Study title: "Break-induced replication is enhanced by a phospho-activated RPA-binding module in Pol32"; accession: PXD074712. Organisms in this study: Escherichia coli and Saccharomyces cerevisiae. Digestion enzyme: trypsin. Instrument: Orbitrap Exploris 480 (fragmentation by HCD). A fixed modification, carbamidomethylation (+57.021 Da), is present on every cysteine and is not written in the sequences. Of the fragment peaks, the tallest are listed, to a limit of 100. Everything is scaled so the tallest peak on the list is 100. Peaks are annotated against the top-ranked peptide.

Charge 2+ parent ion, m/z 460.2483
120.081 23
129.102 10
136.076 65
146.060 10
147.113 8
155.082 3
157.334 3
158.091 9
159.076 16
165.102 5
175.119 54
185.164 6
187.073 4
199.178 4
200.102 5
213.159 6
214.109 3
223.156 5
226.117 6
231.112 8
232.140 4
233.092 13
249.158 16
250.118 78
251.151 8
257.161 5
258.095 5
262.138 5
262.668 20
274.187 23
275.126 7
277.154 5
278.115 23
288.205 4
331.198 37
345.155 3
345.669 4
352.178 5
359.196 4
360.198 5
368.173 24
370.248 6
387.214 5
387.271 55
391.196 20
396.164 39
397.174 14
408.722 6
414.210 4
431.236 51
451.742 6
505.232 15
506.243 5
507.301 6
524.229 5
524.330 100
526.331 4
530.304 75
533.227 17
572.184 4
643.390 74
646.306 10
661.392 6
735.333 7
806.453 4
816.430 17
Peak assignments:
m/z 175.12: y1
m/z 274.19: y2
m/z 387.27: y3
m/z 524.33: y4
m/z 262.67: y4^2+
m/z 661.39: y5
m/z 331.20: y5^2+
m/z 396.16: b3
m/z 533.23: b4
m/z 646.31: b5
m/z 158.09: y1-NH3
m/z 257.16: y2-NH3
m/z 370.25: y3-NH3
m/z 507.30: y4-NH3
m/z 231.11: a2
m/z 368.17: a3
m/z 505.23: a4
m/z 185.16: int. LV-CO
m/z 213.16: int. LV
m/z 223.16: int. HL-CO
m/z 251.15: int. HL
m/z 275.13: int. HH
m/z 120.08: F immonium
Candidates, best first:
  (-17.03)-QFHHLVR, probability 99%
Monoisotopic mass: 918.4824 Da
Error: -0.4 ppm
Explained intensity: 44%
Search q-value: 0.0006
Source protein: UDP-N-acetylmuramate--L-alanyl-gamma-D-glutamyl-meso-2,6-diaminoheptandioate ligase (mpl, P37773)
Residues: 203-209
Taxon: Escherichia coli
Neutral mass: 918.482 Da